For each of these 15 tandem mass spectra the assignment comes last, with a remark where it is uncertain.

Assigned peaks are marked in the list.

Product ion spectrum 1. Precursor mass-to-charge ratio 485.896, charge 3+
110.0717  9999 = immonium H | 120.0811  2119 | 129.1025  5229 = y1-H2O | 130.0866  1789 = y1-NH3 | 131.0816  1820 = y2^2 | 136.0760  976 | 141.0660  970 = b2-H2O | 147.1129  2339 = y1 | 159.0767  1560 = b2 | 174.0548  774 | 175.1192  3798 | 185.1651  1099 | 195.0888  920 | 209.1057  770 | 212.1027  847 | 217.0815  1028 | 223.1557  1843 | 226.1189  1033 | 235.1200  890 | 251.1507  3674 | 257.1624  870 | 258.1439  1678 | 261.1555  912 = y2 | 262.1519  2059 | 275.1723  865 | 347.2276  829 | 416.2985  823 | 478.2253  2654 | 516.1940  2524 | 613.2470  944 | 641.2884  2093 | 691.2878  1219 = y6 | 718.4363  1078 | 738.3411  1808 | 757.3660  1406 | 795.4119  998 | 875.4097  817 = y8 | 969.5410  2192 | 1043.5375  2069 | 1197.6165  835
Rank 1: ASEVGHAIN(+0.98)DEANK (70%); or ASEVGHAINDEAN(+0.98)K (5%)
The doubt is over which residue is modified.

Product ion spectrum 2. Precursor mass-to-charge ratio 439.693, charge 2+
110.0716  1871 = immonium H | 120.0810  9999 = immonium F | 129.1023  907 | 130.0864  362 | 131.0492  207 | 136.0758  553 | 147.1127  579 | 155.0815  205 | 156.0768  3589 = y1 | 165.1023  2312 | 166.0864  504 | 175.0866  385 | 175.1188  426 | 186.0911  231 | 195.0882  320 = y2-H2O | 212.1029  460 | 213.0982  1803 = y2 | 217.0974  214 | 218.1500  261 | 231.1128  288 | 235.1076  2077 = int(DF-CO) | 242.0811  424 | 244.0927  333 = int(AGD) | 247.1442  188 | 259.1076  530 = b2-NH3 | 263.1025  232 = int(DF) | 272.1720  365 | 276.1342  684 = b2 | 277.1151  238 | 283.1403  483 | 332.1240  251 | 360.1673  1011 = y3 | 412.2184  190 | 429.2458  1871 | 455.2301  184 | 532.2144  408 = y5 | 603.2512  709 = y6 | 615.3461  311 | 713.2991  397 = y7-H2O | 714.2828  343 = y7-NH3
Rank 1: FQAGDFGH (99%)

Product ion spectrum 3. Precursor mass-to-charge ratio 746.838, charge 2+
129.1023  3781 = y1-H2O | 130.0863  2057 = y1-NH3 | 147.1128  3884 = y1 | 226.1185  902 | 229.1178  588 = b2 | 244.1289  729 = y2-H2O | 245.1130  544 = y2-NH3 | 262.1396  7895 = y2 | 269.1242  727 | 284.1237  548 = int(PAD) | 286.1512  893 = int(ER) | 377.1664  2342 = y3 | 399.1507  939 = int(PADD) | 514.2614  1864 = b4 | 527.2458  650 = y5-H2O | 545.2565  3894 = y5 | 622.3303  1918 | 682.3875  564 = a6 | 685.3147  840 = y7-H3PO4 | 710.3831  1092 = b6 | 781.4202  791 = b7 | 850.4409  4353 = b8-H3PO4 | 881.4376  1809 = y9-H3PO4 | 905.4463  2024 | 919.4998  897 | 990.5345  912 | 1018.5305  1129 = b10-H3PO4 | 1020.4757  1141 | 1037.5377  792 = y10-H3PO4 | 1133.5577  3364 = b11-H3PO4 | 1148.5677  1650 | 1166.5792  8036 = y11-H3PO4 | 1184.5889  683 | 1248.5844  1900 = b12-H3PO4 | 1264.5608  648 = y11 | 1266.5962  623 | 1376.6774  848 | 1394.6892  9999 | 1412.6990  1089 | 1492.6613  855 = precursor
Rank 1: LDERPVAS(+79.97)PADDK (99%)

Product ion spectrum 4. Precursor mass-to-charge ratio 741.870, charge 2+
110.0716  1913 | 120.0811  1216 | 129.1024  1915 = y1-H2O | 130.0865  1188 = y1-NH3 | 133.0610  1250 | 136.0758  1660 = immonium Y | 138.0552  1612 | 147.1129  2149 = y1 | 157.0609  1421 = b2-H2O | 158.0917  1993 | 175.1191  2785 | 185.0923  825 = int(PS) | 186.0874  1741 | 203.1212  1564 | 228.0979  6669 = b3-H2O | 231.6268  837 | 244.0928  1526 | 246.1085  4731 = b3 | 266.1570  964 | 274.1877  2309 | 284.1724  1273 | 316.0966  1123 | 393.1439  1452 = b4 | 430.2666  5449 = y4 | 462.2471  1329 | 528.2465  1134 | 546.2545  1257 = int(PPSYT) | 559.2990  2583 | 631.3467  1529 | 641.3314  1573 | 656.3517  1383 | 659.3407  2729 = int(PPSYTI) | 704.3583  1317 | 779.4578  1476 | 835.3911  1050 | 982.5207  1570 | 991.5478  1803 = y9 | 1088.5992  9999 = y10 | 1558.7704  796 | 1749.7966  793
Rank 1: SSAM(+15.99)PPSYTIPSVK isolated at M+2 (80%)

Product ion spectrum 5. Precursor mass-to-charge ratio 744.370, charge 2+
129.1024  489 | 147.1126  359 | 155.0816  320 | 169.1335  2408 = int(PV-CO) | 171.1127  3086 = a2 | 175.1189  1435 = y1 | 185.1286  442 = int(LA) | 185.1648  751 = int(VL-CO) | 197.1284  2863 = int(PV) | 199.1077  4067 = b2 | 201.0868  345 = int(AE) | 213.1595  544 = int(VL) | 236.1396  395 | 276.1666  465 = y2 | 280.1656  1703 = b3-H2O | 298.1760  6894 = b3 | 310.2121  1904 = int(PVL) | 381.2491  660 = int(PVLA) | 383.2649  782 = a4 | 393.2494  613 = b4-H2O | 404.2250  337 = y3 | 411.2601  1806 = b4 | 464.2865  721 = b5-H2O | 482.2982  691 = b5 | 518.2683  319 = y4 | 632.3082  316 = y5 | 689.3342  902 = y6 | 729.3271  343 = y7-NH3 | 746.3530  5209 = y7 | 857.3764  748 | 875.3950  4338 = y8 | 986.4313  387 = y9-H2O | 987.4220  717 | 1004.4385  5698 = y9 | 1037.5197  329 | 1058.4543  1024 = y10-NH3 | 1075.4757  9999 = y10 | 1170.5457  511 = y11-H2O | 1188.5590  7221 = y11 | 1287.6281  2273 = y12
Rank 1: TPVLAEEGGNNQTR isolated at M+2 (99%)

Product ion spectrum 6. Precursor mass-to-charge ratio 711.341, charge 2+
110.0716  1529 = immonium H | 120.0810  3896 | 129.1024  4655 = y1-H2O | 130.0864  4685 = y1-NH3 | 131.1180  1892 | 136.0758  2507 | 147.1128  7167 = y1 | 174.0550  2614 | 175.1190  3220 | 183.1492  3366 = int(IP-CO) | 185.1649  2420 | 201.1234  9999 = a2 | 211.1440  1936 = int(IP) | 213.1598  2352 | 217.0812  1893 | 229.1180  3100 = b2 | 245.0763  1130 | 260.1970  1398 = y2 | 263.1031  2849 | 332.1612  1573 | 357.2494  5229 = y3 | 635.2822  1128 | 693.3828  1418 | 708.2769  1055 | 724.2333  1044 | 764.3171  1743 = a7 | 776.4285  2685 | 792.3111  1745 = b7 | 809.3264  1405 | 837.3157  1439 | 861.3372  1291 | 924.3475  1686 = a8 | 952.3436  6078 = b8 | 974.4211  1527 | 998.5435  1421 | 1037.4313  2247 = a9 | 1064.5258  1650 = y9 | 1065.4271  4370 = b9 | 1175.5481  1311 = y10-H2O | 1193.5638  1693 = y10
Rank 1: DLEED(-18.01)HAC(+57.02)IPIK (70%); or DLEE(-18.01)DHAC(+57.02)IPIK (15%)
The doubt is over which residue is modified.

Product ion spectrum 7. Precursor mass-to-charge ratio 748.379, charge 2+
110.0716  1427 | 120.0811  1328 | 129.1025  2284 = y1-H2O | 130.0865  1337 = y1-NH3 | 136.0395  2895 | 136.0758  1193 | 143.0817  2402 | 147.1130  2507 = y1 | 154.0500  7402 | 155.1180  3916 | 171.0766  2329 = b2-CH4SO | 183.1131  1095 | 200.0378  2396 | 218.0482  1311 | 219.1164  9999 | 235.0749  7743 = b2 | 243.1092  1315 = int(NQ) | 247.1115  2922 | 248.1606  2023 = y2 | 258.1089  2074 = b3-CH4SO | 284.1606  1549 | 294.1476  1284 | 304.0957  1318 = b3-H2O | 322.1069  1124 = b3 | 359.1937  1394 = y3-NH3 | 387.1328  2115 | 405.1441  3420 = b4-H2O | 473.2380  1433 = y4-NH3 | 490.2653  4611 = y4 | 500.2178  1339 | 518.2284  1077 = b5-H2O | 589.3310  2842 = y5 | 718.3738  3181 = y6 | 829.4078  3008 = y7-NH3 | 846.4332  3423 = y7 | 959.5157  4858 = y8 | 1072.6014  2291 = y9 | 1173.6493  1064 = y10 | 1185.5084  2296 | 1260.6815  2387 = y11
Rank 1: SM(+15.99)STLLQEVNQTK isolated at M+1 (99%)

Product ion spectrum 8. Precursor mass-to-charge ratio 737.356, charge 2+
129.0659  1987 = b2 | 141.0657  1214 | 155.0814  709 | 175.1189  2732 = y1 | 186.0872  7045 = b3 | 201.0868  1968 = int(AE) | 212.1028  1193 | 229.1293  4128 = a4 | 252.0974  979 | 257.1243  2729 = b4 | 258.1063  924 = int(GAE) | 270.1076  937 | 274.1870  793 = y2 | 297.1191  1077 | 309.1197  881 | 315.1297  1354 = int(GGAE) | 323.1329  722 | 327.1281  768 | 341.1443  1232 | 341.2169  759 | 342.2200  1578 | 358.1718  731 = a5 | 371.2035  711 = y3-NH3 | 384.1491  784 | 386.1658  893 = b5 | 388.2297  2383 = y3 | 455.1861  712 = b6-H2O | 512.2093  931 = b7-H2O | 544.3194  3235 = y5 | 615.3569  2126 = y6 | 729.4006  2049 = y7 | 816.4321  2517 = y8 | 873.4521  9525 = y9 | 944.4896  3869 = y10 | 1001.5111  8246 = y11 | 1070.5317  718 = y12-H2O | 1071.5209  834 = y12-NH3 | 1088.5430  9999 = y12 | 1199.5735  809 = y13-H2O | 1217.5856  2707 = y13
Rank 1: AGGAESGAGSNAGVNVR (99%)

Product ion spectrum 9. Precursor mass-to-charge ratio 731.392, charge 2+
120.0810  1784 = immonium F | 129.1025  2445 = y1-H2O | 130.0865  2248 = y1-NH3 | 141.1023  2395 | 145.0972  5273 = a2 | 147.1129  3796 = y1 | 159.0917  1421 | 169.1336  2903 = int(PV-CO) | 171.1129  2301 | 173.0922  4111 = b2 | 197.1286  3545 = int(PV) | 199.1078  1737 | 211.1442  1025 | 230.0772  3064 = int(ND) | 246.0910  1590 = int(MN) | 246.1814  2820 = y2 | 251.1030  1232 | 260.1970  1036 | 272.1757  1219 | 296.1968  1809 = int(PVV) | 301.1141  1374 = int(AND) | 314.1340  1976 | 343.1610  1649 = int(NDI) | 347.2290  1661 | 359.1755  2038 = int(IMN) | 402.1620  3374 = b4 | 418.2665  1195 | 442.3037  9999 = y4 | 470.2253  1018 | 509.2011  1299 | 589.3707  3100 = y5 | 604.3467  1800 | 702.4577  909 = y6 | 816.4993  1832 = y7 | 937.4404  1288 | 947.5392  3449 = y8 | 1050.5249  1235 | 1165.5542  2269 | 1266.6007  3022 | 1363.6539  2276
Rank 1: TANDIMNIFPVVK (99%)

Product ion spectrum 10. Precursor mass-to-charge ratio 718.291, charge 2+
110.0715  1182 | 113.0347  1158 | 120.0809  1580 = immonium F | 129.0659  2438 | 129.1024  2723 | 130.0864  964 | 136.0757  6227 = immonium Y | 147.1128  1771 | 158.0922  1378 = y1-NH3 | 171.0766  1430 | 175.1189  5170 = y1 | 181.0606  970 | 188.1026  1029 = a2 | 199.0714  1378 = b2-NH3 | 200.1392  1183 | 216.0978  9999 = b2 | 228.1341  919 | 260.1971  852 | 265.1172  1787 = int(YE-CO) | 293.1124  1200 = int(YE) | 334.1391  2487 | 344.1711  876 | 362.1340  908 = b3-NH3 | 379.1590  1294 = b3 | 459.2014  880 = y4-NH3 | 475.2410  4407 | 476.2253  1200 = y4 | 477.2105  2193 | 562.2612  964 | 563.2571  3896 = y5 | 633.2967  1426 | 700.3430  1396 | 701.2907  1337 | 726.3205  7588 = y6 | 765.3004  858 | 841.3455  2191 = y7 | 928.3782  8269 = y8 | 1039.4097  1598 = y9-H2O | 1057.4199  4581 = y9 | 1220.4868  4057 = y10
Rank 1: TNYESDYSFD(-18.01)GR (85%)

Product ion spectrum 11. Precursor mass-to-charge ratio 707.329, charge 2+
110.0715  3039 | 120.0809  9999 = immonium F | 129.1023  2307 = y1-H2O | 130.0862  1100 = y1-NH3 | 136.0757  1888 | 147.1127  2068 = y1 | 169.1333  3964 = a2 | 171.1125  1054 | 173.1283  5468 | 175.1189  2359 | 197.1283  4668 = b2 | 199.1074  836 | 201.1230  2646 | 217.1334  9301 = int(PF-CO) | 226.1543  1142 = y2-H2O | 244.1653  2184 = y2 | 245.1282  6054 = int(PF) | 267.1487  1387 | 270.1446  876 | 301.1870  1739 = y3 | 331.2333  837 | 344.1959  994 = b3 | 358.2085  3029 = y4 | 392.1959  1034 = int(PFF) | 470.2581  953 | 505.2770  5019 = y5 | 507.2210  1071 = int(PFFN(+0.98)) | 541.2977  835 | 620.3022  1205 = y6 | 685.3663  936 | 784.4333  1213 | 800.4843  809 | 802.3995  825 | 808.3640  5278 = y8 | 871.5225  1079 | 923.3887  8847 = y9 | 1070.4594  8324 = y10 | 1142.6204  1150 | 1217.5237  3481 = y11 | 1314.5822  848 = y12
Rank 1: VPFFN(+0.98)GMDFGGPK (99%)

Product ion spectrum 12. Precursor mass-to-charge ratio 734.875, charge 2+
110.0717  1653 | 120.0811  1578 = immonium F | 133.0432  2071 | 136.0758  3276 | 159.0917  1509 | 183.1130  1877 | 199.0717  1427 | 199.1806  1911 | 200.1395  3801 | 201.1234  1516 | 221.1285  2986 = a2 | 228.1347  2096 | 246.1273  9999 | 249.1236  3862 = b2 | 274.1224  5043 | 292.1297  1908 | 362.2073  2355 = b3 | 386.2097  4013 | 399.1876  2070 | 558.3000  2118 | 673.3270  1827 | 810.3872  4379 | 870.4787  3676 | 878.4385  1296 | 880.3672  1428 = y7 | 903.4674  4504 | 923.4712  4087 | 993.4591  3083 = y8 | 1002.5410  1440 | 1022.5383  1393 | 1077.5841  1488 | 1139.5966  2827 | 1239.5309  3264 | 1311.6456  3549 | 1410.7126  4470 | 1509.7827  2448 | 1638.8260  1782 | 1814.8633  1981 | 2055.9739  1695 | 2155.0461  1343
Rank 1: TFLLLEENDM(+15.99)VK isolated at M+1 (70%)

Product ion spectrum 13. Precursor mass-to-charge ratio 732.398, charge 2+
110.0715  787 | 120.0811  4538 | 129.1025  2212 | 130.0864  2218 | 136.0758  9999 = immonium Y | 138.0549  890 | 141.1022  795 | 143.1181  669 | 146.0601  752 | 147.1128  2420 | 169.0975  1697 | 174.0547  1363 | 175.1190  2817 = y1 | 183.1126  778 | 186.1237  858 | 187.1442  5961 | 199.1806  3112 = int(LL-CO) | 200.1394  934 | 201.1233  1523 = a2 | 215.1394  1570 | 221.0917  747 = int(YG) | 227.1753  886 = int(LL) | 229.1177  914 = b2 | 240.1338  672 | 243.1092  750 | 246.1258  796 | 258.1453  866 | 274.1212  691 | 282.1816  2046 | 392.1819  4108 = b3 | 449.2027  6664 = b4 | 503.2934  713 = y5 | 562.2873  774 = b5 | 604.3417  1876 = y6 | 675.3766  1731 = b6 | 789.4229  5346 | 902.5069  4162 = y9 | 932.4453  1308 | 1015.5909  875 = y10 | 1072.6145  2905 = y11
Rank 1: (+27.99)-TVYGLLNATSAAVR (80%)

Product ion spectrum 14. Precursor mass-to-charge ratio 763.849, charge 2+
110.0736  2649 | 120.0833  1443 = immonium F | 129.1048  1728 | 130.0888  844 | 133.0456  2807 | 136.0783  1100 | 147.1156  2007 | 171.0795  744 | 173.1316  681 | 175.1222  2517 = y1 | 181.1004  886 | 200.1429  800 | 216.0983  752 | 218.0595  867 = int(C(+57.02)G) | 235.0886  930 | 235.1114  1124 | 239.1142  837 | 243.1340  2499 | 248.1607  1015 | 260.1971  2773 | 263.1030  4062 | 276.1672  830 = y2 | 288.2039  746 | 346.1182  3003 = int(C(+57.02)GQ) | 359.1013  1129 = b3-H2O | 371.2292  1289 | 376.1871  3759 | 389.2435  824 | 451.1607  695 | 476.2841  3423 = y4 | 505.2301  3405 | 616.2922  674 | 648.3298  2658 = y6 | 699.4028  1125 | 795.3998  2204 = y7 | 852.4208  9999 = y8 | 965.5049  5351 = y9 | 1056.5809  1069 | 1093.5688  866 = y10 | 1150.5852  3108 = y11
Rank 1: N(+0.98)TC(+57.02)GQLGFGDTVTR (98%)

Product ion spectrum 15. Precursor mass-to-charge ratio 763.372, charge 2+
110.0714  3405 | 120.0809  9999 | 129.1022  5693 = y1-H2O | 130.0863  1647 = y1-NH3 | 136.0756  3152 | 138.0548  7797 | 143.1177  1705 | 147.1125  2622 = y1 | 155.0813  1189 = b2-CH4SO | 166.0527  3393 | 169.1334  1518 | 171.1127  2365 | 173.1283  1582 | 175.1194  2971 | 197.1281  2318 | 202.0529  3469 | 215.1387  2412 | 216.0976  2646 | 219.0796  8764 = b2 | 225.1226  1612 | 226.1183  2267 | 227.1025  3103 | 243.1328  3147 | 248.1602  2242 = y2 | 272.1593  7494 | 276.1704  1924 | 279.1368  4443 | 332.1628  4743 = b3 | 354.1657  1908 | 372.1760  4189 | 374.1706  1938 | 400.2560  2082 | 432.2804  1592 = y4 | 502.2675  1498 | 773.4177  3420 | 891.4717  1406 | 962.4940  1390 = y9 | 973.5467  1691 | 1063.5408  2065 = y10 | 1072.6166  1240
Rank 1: AM(+15.99)LMTAC(+57.02)DLAAITK (99%)

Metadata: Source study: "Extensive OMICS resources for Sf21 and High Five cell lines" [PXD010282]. Species in the dataset: Spodoptera frugiperda and Trichoplusia ni. The proteins underwent trypsin digestion. Note that fragments of known charge are reported as if singly charged.